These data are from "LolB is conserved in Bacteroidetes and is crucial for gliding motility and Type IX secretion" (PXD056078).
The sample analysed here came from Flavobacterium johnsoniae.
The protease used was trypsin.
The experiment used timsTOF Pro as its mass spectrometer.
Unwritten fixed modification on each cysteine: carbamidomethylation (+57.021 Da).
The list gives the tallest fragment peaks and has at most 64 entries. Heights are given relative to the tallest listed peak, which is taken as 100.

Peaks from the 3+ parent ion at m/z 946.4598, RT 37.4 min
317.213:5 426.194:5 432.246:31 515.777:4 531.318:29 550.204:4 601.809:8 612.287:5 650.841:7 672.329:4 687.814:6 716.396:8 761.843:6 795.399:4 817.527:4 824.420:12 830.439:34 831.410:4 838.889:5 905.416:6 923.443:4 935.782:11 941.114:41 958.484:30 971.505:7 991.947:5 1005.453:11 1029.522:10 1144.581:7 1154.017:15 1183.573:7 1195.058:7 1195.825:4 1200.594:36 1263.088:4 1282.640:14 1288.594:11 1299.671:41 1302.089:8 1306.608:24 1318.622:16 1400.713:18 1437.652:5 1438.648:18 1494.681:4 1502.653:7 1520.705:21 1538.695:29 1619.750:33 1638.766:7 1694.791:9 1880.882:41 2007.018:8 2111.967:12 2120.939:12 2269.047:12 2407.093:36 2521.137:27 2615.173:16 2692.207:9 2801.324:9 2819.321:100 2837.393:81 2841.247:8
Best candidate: SLGSAHTAVFYDGMTVGNAQNGQVDLGK
Conf.: 99%
Elemental formula: C121H189N35O42S
Calculated mass: 2836.3450 Da
Explained intensity: 46%
Bonds covered: 14 of 27
Measured neutral mass: 2836.358 Da
Peak labels: y13 at 1299.67, y12 at 1200.59, y8 at 830.44, b16-H2O at 1619.75, y4 at 432.25, y9 at 958.48, y5 at 531.32, b15 at 1538.70, b25 at 2521.14, b13 at 1306.61, b15-H2O at 1520.71, y14 at 1400.71, b23++ at 1154.02, y13-NH3 at 1282.64, b9 at 824.42, b13-H2O at 1288.59, y10 at 1029.52, b17 at 1694.79, y7 at 716.40, y12-NH3 at 1183.57, b24-NH3++ at 1195.06, b10 at 971.51, b14 at 1437.65, y3 at 317.21, b17-H2O++ at 838.89